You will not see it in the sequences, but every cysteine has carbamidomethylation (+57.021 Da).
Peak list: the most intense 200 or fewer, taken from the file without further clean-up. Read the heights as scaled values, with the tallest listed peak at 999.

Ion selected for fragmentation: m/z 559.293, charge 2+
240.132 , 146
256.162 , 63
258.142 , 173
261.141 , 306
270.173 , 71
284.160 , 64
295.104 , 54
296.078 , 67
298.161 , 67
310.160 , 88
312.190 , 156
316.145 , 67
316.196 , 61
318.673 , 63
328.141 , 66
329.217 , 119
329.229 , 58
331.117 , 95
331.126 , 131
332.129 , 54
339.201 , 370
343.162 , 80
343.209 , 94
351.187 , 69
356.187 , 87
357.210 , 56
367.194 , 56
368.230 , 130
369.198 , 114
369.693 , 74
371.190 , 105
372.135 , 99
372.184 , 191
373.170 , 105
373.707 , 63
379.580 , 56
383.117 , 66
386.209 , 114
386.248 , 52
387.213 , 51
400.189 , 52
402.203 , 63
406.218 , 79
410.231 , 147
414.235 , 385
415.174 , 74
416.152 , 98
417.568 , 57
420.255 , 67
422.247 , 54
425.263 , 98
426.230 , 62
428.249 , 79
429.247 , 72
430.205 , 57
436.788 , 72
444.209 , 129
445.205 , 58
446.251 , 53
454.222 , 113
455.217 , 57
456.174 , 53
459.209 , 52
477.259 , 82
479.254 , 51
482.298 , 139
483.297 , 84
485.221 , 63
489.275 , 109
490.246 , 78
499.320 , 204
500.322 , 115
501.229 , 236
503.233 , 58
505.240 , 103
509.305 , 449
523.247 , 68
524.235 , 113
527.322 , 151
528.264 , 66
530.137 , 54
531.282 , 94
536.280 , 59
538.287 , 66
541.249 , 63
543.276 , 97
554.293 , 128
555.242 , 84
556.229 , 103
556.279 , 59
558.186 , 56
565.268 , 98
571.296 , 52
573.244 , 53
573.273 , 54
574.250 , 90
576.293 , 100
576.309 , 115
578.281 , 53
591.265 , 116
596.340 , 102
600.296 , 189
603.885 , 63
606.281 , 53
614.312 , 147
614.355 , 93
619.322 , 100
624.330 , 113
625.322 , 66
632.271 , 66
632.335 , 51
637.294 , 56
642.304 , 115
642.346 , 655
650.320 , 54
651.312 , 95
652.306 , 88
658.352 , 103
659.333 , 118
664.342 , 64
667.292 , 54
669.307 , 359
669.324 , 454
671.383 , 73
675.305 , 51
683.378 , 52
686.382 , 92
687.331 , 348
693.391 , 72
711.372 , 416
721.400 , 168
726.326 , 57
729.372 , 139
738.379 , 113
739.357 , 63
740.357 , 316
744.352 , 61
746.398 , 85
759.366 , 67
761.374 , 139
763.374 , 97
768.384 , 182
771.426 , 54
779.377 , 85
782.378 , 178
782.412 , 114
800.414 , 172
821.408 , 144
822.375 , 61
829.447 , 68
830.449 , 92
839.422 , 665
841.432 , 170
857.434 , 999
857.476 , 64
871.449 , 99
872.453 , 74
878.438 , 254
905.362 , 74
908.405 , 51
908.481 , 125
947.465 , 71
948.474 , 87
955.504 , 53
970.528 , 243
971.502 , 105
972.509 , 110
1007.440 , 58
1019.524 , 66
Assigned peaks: 261.14: y2 +IE, 591.27: y5 +DSQ, 761.37: y7 +GL, 947.47: y9 +SV, 258.14: b3 +VAS, 357.21: b4 +V, 414.24: b5 +G, 527.32: b6 +L, 642.35: b7 +D, 729.37: b8 +S, 857.43: b9 +Q, 970.53: b10 +I, 371.19: y3-18, 372.18: y3-17, 459.21: y4-17, 573.24: y5-18, 687.33: y6-17, 744.35: y7-17, 240.13: b3-18, 339.20: b4-18, 509.31: b6-18, 624.33: b7-18, 711.37: b8-18, 839.42: b9-18, 329.22: a4, 614.36: a7, 829.45: a9, 331.13: internal DSQ, 373.17: internal GLDS, 444.21: internal LDSQ, 332.13: internal DSQ M+1
Sequence: VASVGLDSQIE - 99%
Formula: C47H80N12O19
Backbone bonds with an ion: 9 of 10
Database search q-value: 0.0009
From protein: TonB-dependent receptor (CCNA_03248, A0A0H3CB68)
Taxon: Caulobacter vibrioides
Measured neutral mass: 1116.571 Da
Stretches of unproven order: V1-A2

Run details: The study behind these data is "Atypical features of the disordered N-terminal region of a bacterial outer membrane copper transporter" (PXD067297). The specimen is from Caulobacter vibrioides NA1000. Sample details: strain: NA1000; medium: PYE. Protein digestion was performed with trypsin. Data were collected on timsTOF Pro.